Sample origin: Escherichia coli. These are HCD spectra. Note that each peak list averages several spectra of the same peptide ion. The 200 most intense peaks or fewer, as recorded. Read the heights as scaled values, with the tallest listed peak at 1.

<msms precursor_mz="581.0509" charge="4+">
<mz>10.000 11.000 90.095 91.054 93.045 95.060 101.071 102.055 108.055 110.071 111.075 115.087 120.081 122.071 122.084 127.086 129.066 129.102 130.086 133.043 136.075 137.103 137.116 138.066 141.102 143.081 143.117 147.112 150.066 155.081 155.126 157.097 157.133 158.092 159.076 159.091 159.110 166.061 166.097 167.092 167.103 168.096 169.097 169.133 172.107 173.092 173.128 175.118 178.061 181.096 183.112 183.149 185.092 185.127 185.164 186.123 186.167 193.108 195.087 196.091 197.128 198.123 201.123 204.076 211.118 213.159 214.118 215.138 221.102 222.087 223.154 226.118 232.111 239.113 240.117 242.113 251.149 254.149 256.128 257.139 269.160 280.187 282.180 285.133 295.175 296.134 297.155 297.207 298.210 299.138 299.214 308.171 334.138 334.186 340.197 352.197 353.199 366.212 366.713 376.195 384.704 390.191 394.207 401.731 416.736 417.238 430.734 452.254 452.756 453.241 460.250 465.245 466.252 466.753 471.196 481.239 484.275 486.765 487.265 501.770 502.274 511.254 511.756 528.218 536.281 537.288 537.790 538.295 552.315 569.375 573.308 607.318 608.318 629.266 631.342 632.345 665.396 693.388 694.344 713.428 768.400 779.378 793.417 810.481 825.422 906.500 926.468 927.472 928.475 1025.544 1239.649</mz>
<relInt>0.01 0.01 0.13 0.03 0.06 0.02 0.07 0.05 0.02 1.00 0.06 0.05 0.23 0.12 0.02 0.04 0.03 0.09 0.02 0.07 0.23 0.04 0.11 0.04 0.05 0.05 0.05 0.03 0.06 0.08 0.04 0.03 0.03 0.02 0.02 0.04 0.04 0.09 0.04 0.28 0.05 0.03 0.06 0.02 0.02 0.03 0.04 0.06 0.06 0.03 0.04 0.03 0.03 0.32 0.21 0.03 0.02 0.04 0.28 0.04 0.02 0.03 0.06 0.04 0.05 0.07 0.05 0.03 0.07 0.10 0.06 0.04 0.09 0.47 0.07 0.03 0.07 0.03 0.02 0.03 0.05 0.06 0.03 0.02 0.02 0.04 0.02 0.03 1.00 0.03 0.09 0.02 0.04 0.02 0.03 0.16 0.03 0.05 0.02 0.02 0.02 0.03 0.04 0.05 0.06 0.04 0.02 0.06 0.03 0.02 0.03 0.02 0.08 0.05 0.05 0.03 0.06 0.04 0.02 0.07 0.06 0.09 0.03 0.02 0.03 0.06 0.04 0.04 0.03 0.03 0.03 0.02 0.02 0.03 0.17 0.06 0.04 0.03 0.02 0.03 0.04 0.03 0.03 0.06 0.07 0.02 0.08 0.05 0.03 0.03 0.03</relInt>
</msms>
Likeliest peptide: THLVSPAM[Carbamidomethyl]AAAAAVTGHFADIR[Carbamidomethyl]
Certainty: 0.40
Runners-up: THLVSPAMAAAAAVTGH[Carbamidomethyl]FADIR[Carbamidomethyl], 0.15
Too few site-determining ions to place the modification firmly.
Matched peaks for the first candidate:
| m/z | ion |
|---|---|
| 460.25 | y3 |
| 239.11 | b2 |
| 352.20 | b3 |
| 257.14 | y4-18^2+ |
| 221.10 | b2-18 |
| 334.19 | b3-18 |
| 211.12 | a2 |
| 214.12 | internal AAA |
| 256.13 | internal SPA |
| 296.13 | internal TGH |
| 334.14 | internal FAD |
| 471.20 | internal HFAD |
| 110.07 | imm(H) |
| 120.08 | imm(F) |
| 111.08 | imm(H) iso1 |
| 240.12 | b2 iso1 |
| 353.20 | b3 iso1 |